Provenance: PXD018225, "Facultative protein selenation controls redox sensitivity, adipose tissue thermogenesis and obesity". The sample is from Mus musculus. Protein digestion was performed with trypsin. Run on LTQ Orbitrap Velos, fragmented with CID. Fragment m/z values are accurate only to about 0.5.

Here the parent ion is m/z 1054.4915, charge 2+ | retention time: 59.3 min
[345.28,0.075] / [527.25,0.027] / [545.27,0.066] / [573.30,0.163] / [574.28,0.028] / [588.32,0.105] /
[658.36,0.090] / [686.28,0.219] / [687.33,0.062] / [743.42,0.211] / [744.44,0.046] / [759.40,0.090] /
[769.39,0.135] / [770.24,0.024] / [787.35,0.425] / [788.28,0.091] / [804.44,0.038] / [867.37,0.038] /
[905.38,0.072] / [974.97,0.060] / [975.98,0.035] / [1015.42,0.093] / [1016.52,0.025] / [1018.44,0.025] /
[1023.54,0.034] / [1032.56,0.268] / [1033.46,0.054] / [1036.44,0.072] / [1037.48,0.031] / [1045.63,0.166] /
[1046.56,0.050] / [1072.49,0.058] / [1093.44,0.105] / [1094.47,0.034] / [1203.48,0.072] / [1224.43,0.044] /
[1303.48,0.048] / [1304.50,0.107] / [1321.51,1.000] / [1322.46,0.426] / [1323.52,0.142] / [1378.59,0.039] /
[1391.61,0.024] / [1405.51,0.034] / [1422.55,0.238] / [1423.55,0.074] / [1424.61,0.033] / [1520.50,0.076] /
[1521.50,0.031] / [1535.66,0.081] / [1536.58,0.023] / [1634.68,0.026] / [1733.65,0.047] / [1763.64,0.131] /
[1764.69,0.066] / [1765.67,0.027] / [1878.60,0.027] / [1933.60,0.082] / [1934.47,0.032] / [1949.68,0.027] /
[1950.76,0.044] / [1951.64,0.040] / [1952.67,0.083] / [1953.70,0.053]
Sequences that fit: {"[TMT6plex]-DC[Nethylmaleimide]LTPMGMTSENVAER": "99%"}
Chemical formula: C83[13C]4H143N22[15N]O31S3; Precursor error: +4.6 ppm; Intensity explained: 79%; Cleavages seen: 14 of 15; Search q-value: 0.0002; Taxon: Mus musculus; Residues the ladder does not order: A14-E15
Annotation:
y5+ 588.32
y7+ 804.44
y8+ 905.38
y9+ 1036.44
y10+ 1093.44
y11+ 1224.43
y12+ 1321.51
y13+ 1422.55
y14+ 1535.66
y15+ 1763.64
b1+ 345.28
b2+ 573.30
b3+ 686.28
b4+ 787.35
b6+ 1015.42
b7+ 1072.49
b8+ 1203.48
b9+ 1304.50
b10+ 1391.61
b11+ 1520.50
b12+ 1634.68
b13+ 1733.65
b15+ 1933.60
y9-H2O+ 1018.44
y12-H2O+ 1303.48
y13-NH3+ 1405.51
b4-H2O+ 769.39
a2+ 545.27
a3+ 658.36
a4+ or y14-H2O++ 759.40
parent-H2O++ 1045.63
b2+ 13C 574.28
b3+ 13C 687.33
b4-H2O+ 13C 770.24
b4+ 13C 788.28
b6+ 13C 1016.52
y9+ 13C 1037.48
y10+ 13C 1094.47
y12+ 13C 1322.46
y13+ 13C 1423.55
b11+ 13C 1521.50
y14+ 13C 1536.58
y15+ 13C 1764.69
b15+ 13C 1934.47